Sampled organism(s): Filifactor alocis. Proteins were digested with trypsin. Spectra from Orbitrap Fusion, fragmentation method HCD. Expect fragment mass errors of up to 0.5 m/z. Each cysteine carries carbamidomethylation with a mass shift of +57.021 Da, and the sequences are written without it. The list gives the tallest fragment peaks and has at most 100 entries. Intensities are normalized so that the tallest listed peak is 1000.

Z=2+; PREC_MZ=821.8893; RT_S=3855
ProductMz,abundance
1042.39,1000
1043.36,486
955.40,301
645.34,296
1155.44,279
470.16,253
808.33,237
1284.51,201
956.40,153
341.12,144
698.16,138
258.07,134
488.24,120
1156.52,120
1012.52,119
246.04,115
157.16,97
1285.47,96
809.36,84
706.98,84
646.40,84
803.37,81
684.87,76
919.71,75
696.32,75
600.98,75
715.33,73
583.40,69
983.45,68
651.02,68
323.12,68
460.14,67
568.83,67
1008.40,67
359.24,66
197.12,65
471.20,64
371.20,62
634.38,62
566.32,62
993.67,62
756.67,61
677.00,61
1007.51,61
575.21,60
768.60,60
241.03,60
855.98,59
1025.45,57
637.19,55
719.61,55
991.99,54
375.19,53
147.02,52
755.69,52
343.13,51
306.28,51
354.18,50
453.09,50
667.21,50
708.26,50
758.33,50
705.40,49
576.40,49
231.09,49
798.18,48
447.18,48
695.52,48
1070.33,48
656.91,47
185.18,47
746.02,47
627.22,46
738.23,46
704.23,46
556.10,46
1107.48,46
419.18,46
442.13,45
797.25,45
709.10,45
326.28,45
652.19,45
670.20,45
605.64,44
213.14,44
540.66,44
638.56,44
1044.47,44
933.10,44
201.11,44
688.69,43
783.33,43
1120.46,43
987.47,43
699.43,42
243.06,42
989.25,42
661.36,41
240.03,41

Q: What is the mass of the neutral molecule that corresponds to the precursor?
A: 1641.764 Da; that is (m/z − 1.00728) times 2.

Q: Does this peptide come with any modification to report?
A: The answer is no.

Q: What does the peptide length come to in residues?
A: Residues: 14.

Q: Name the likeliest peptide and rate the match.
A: ETQEISFYGNVEAR (prob. 0.99)

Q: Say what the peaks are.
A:
157.16 y1-H2O
231.09 b2
246.04 y2
341.12 b3-H2O
375.19 y3
460.14 a4
470.16 b4-H2O
488.24 b4
627.22 y6-H2O
645.34 y6
646.40 y6 isotope
670.20 b6-H2O
706.98 y12++
808.33 y7
809.36 y7 isotope
955.40 y8
956.40 y8 isotope
1025.45 y9-NH3
1042.39 y9
1043.36 y9 isotope
1155.44 y10
1156.52 y10 isotope
1284.51 y11
1285.47 y11 isotope

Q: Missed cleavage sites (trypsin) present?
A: None were missed.

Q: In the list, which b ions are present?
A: b2 and b4.

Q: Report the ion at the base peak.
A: m/z 1042.39 = y9; the last 9 residues (SFYGNVEAR), charge 1+.

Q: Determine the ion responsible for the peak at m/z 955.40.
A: That peak, m/z 955.40, is y8: the last 8 residues (FYGNVEAR), charge 1+.